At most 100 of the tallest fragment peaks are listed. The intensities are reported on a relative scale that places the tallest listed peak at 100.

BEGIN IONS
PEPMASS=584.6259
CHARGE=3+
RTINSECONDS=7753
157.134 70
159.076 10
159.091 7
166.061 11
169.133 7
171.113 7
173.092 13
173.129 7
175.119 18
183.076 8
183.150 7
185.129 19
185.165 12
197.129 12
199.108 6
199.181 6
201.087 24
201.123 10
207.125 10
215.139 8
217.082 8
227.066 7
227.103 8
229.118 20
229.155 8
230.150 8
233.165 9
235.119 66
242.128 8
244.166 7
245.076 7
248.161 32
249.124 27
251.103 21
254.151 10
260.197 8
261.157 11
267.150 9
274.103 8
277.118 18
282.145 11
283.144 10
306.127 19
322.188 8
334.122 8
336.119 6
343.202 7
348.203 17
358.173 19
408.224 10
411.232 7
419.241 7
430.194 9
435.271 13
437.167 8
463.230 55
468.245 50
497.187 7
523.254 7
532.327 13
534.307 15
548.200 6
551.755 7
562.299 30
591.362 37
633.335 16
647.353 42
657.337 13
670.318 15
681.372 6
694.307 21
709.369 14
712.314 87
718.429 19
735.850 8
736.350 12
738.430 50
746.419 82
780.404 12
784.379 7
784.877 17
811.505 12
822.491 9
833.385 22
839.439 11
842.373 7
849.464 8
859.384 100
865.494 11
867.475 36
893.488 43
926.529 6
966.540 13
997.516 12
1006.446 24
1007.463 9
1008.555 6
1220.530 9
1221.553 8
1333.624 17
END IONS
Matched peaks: 248.161: y2 +TK, 468.245: y4 +GY, 712.314: y6 +ED, 859.384: y7 +F, 430.194: y7(2+), 1006.446: y8 +F, 1333.624: y11 +IDV, 735.850: y12(2+) +H, 784.379: y13(2+) +P, 523.254: y13(3+), 185.129: b2 +AL, 419.241: b4 +PH, 532.327: b5 +I, 647.353: b6 +D, 746.419: b7 +V, 893.488: b8 +F, 230.150: y2-H2O, 694.307: y6-H2O, 157.134: a2, 718.429: a7, 865.494: a8, 336.119: int DGY, 348.203: int LPH, 437.167: int DGYT, 463.230: int PHID, 562.299: int PHIDV, 709.369: int PHIDVF, 736.350: y12(2+) isotope
Possible peptides:
1. ALPHIDVFFEDGYTK (0.99)
Elemental formula: C83H118N18O24 | Explained intensity: 47% | Species: Aquifex aeolicus | Observed mass: 1750.856 Da | Order not shown by the fragments: A1-L2, E10-D11, G12-Y13, T14-K15

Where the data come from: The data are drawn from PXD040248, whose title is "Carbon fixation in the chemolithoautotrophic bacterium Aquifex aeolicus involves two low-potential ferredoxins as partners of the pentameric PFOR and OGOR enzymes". The sample was sourced from Aquifex aeolicus. Experimental condition: strain: VF5; material: cells; medium: SME mineral medium with thiosulfate under H2/CO2; time: late exponential phase; extract: total protein extract (5% SDS), S-Trap digestion. The digestion used trypsin. Setup: Q Exactive, HCD.